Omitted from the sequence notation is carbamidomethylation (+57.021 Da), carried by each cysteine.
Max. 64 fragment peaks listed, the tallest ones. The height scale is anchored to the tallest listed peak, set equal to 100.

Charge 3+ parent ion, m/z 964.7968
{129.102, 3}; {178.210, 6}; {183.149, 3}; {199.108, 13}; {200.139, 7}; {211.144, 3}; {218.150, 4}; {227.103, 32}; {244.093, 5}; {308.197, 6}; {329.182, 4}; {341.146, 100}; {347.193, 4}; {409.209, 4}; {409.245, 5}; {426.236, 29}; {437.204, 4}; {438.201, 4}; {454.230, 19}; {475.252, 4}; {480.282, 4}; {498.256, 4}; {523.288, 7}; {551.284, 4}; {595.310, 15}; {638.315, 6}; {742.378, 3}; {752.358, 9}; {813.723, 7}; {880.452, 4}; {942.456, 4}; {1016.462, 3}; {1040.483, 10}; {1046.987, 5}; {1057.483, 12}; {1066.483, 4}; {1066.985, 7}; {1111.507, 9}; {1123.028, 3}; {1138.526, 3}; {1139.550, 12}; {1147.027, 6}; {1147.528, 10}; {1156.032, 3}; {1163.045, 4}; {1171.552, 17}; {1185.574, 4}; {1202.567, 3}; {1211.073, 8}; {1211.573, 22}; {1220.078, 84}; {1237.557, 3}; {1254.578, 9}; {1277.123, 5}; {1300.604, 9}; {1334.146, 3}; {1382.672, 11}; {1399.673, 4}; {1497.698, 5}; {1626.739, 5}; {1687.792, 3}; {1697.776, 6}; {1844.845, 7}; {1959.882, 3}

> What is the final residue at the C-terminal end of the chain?
K, lysine.

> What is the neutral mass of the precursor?
First m/z − 1.00728, then × 3: 2891.369 Da.

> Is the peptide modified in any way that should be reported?
No, nothing to report.

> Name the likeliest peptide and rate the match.
- PENLPPLTADFAEDKDVCKNYQEAK	99%

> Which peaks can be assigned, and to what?
129.102 y1-H2O, 183.149 internal-LP-CO, 199.108 a2, 200.139 y2-H2O, 211.144 internal-LP, 218.150 y2, 227.103 b2, 244.093 internal-EN, 308.197 internal-LPP, 329.182 y3-H2O, 341.146 b3, 347.193 y3, 409.245 internal-PPLT, 426.236 a4, 437.204 b4-NH3, 454.230 b4, 475.252 y4, 480.282 internal-PPLTA, 498.256 internal-PLTAD, 523.288 a5, 551.284 b5, 595.310 internal-PPLTAD, 638.315 y5, 752.358 y6, 880.452 y7, 1040.483 y8, 1057.483 y18-H2O++, 1066.483 y18++, 1066.985 y18++ isotope, 1123.028 y19++, 1139.550 y9, 1163.045 y20-NH3++, 1171.552 y20++, 1211.073 y21-H2O++, 1211.573 y21-NH3++, 1220.078 y21++, 1237.557 y10-NH3, 1254.578 y10, 1382.672 y11, 1497.698 y12, 1626.739 y13, 1697.776 y14, 1844.845 y15, 1959.882 y16

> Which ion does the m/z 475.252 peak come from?
Ion y4 is the peak at m/z 475.252: the last 4 residues (QEAK), charge 1+.

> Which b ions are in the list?
b2, b3, b4 and b5.

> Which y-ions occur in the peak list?
y2, y3, y4, y5, y6, y7, y8, y9, y10, y11, y12, y13, y14, y15, y16, y18, y19, y20 and y21.